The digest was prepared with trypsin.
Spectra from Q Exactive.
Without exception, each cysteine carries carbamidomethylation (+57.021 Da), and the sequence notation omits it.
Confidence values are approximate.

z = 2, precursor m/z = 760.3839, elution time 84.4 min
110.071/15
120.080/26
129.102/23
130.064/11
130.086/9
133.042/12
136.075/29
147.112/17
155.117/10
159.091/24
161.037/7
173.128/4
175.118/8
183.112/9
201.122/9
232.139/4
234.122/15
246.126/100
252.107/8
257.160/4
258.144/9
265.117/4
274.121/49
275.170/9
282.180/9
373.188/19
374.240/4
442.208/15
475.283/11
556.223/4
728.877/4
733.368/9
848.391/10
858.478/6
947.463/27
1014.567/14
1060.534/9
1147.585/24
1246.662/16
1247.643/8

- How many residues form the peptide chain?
  13 residues.

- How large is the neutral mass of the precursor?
  The neutral mass is 1518.753 Da, from (m/z − 1.00728) × 2.

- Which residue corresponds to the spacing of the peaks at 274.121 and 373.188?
  Here the gap is 99.067, a match for valine (V) with its residue mass of 99.068.

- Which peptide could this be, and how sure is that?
  CLVSIVDEETVQK
Certainty: 0.99

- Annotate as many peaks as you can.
  147.112 (y1 +K), 275.170 (y2 +Q), 374.240 (y3 +V), 475.283 (y4 +T), 733.368 (y6 +EE), 848.391 (y7 +D), 947.463 (y8 +V), 1060.534 (y9 +I), 1147.585 (y10 +S), 1246.662 (y11 +V), 274.121 (b2 +CL), 373.188 (b3 +V), 129.102 (y1-H2O), 130.086 (y1-NH3), 257.160 (y2-H2O), 258.144 (y2-NH3), 442.208 (b4-H2O), 133.042 (a1), 246.126 (a2), 173.128 (internal-SI-CO), 183.112 (internal-SI-H2O), 201.122 (internal-SI)

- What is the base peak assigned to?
  m/z 246.126 represents a2, namely the first 2 residues (CL), charge 1+, minus CO.

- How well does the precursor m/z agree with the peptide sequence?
  With a calculated m/z of 760.3873, the error comes to -4.4 ppm.

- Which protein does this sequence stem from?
  Small ribosomal subunit protein uS9m (MEDL_66550, A0A8S3VC88), residues 362 to 374.